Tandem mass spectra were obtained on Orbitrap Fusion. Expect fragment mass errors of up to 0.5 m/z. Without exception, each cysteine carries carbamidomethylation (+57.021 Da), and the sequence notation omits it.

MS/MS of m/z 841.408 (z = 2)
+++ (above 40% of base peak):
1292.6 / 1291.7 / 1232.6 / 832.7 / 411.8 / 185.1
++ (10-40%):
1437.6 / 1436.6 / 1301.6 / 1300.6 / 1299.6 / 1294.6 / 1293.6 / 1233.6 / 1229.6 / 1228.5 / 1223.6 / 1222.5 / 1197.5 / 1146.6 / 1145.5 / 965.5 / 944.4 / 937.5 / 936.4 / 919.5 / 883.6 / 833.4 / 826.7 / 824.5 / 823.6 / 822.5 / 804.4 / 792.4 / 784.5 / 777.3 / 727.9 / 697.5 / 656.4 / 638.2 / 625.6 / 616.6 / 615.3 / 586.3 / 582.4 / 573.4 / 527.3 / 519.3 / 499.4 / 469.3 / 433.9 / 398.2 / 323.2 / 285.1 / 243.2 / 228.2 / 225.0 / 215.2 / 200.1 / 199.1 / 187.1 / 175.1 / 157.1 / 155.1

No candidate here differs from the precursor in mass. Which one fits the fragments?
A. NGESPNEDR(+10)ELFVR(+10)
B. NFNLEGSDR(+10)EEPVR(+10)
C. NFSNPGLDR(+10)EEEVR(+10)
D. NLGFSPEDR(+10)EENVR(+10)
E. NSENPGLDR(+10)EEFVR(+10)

Option: D; peptide: NLGFSPEDR(+10)EENVR(+10).

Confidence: 99%
Assignments: 185.1 [y1], 200.1 [a2], 228.2 [b2], 285.1 [b3], 398.2 [y3], 469.3 [y7++], 519.3 [b5], 527.3 [y4], 582.4 [y9++], 656.4 [y5], 727.9 [y12++], 784.5 [y13++], 804.4 [y6-H2O], 822.5 [y6], 832.7 [p-H2O++], 919.5 [y7-H2O], 937.5 [y7], 1436.6 [y12-H2O]